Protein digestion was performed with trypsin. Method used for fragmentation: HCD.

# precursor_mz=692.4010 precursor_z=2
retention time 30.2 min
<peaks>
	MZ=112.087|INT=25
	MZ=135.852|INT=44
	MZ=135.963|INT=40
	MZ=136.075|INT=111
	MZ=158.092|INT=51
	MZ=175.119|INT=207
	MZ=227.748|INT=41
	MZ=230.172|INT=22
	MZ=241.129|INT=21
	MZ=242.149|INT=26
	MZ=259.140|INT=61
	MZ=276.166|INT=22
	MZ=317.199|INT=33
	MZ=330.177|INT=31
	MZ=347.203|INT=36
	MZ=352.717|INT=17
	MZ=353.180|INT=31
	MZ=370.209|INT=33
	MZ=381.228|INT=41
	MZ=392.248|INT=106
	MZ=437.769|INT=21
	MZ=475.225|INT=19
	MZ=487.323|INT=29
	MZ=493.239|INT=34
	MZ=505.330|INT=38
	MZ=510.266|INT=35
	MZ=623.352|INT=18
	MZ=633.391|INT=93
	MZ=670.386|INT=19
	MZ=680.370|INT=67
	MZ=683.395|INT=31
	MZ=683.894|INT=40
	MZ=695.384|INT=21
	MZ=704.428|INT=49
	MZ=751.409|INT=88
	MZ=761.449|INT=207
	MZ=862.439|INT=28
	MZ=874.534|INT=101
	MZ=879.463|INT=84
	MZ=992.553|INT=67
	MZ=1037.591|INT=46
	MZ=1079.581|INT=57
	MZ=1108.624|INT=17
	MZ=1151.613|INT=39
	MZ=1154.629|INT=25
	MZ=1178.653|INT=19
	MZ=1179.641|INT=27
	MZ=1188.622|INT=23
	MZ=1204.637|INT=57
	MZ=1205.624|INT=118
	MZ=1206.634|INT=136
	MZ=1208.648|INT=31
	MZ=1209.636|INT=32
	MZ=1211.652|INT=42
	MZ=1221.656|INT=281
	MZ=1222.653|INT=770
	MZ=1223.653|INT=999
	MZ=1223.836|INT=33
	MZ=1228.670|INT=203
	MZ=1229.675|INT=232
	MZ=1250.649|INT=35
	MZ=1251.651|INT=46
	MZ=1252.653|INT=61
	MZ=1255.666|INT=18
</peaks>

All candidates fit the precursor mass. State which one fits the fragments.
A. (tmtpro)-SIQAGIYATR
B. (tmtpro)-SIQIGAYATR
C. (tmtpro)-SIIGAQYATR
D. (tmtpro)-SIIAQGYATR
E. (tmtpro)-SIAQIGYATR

(tmtpro)-SIQAGIYATR (A).

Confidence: 0.99
Interpreted peaks: 175.119 [y1+], 276.166 [y2+], 347.203 [y3+], 510.266 [y4+], 623.352 [y5+], 680.370 [y6+], 751.409 [y7+], 879.463 [y8+], 992.553 [y9+], 392.248 [b1+], 505.330 [b2+], 633.391 [b3+], 704.428 [b4+], 761.449 [b5+], 874.534 [b6+], 1037.591 [b7+], 1108.624 [b8+], 158.092 [y1-NH3+], 259.140 [y2-NH3+], 330.177 [y3-NH3+], 493.239 [y4-NH3+], 862.439 [y8-NH3+], 487.323 [b2-H2O+], 683.395 [prec-H2O++], 683.894 [prec-NH3++], 242.149 [int(AGI)], 370.209 [int(IQAG)], 112.087 [R-NH3 immonium], 136.075 [Y immonium]